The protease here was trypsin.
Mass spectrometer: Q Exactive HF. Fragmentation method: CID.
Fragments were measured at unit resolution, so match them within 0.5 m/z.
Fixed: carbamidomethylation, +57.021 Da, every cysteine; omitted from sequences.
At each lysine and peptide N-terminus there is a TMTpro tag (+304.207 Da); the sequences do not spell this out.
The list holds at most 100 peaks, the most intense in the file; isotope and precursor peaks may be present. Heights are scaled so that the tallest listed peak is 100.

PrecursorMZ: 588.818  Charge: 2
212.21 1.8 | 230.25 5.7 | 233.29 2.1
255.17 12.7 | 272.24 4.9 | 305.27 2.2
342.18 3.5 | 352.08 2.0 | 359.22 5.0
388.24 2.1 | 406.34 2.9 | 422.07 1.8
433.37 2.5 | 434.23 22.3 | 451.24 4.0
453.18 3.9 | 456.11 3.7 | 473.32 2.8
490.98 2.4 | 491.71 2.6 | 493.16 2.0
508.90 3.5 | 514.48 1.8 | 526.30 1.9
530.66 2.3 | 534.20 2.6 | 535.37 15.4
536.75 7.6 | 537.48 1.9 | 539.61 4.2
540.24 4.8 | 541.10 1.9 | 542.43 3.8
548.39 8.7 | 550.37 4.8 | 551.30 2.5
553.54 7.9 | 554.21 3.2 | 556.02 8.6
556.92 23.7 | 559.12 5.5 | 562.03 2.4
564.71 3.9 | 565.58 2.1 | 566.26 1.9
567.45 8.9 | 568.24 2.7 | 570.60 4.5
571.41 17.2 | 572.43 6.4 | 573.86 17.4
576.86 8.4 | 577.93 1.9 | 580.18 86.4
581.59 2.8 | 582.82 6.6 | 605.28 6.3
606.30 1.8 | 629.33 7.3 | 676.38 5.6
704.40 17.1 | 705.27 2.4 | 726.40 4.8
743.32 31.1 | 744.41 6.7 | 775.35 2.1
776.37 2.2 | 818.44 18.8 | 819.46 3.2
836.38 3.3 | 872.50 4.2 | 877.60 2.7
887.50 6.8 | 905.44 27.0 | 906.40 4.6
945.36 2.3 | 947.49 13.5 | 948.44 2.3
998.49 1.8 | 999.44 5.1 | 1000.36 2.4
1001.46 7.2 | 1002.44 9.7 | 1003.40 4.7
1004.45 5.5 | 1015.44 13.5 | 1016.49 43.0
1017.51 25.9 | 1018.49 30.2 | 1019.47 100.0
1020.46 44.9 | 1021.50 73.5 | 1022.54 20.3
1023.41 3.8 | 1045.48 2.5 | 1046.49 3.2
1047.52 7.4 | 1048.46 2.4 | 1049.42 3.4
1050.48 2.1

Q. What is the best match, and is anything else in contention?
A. ENGVNSPR
Reliability: 99%
Also possible: n/a

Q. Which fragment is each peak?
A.
255.17  y2-NH3
272.24  y2
342.18  y3-NH3
359.22  y3
406.34  a1
434.23  b1
473.32  y4
548.39  b2
580.18  parent-H2O^2
605.28  b3
606.30  b3 13C
629.33  y6
676.38  a4
704.40  b4
705.27  b4 13C
743.32  y7
744.41  y7 13C
818.44  b5
819.46  b5 13C
887.50  b6-H2O
905.44  b6
906.40  b6 13C
1002.44  b7
1003.40  b7 13C